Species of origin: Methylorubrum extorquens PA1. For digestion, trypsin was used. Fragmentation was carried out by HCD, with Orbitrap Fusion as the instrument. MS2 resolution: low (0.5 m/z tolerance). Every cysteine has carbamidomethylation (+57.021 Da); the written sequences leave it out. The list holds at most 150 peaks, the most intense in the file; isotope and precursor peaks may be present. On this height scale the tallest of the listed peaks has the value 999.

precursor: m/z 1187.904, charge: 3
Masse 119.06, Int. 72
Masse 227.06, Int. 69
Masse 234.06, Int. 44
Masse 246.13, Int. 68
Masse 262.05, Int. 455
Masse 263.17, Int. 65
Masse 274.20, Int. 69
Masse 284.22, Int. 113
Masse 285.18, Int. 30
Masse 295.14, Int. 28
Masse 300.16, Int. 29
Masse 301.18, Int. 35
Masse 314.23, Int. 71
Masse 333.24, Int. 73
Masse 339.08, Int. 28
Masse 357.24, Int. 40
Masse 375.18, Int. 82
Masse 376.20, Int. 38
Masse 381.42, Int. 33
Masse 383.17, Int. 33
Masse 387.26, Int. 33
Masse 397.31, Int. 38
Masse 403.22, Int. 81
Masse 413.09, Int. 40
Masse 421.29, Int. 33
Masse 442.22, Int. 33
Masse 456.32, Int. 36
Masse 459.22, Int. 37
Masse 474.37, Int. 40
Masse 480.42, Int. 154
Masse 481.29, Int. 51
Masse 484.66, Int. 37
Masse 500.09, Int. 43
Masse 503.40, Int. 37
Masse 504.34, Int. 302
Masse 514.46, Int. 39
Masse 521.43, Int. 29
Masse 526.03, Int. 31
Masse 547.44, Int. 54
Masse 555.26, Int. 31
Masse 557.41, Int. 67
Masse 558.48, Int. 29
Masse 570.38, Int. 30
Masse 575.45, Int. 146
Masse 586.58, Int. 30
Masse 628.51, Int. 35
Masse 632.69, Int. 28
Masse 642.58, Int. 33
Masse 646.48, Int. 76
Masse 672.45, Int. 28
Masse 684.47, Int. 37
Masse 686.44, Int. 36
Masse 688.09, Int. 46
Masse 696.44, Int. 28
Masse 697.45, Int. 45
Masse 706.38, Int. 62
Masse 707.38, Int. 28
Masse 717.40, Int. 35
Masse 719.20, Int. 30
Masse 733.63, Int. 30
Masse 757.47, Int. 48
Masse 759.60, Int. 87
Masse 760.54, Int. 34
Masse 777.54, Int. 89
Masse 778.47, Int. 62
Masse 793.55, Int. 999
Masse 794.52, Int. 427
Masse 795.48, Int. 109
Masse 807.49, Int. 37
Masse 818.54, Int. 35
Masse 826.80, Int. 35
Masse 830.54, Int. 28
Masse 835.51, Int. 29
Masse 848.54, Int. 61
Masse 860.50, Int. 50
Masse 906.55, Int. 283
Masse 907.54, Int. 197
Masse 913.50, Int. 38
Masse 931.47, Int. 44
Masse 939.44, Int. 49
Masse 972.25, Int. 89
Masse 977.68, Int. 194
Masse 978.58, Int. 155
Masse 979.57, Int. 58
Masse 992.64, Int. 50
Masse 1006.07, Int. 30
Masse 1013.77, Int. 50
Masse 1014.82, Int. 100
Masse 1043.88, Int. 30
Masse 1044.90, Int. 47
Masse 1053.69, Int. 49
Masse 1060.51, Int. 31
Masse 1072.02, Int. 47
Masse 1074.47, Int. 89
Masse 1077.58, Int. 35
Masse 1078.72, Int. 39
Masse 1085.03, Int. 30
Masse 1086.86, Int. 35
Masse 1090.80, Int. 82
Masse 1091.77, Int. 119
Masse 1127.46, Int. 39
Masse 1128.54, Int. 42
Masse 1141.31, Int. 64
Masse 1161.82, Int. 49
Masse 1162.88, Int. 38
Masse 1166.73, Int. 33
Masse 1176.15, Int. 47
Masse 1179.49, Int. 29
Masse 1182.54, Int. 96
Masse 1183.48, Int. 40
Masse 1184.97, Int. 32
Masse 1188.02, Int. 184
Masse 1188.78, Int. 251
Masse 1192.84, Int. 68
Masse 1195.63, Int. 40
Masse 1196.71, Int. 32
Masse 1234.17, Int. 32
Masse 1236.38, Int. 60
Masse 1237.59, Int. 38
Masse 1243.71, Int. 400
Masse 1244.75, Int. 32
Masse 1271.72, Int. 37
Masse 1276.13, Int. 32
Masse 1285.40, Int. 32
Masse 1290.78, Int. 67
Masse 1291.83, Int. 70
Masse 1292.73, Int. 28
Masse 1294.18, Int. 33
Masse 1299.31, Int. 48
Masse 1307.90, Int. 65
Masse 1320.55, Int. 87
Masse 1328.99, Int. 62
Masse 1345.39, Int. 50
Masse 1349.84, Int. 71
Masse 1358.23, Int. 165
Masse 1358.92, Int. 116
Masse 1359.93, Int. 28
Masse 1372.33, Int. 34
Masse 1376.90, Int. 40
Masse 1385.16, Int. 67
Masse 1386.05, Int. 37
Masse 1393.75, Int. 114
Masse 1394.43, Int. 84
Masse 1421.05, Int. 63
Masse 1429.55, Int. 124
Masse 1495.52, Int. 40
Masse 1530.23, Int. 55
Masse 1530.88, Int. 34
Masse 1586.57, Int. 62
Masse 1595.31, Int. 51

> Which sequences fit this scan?
TCIEAMAATQGGTQSLHTNALDEALALPTDFSAR
Confidence in the match: secure

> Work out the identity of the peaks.
| m/z | ion |
|---|---|
| 262.05 | b2 |
| 333.24 | y3 |
| 375.18 | b3 |
| 480.42 | y4 |
| 481.29 | y4+i |
| 504.34 | b4 |
| 557.41 | b5-H2O |
| 558.48 | b5-H2O+i |
| 575.45 | b5 |
| 696.44 | y6 |
| 706.38 | b6 |
| 707.38 | b6+i |
| 777.54 | b7 |
| 793.55 | y7 |
| 794.52 | y7+i |
| 830.54 | b8-H2O |
| 848.54 | b8 |
| 906.55 | y8 |
| 907.54 | y8+i |
| 977.68 | y9 |
| 978.58 | y9+i |
| 1077.58 | b10 |
| 1090.80 | y10 |
| 1161.82 | y11 |
| 1162.88 | y11+i |
| 1290.78 | y12 |

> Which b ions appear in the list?
b2, b3, b4, b5, b6, b7, b8 and b10.